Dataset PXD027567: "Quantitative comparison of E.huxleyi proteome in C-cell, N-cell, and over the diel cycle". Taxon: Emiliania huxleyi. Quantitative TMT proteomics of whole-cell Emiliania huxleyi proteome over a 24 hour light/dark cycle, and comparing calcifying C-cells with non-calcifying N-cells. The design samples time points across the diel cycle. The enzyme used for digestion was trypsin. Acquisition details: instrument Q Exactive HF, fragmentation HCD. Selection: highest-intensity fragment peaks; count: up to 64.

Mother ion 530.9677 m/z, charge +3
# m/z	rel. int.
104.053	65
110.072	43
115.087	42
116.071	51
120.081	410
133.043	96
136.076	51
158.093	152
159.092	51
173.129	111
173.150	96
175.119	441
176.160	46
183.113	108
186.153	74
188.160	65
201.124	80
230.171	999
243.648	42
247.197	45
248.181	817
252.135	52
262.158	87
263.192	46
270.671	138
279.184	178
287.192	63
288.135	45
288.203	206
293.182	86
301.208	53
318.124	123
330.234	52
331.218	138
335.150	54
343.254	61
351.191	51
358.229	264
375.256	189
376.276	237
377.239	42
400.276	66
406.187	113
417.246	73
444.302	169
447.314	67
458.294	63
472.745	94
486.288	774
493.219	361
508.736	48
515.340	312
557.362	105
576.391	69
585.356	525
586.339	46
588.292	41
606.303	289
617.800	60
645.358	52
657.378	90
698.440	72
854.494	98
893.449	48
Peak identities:
| m/z | ion |
|---|---|
| 175.119 | y1 |
| 335.150 | y2 |
| 406.187 | y3 |
| 493.219 | y4 |
| 606.303 | y5 |
| 893.449 | y8 |
| 358.229 | b1 |
| 486.288 | b2 |
| 585.356 | b3 |
| 698.440 | b4 |
| 158.093 | y1-NH3 |
| 318.124 | y2-NH3 |
| 588.292 | y5-H2O |
| 351.191 | y6-H2O++ |
| 854.494 | b6-H2O |
| 330.234 | a1 |
| 458.294 | a2 |
| 557.362 | a3 |
| 133.043 | C(cam) immonium |
| 230.171 | whole tag |
Best candidate: [TMT6plex]-QQVLSSILSAC[Carbamidomethyl]R 0.99
Modifications: a TMT 6/10/11-plex tag on the N-terminus and carbamidomethylation on C11; Precursor mass error: +3.2 ppm; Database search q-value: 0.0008; Precursor neutral mass: 1589.881 Da; Residues the ladder does not order: S5-I7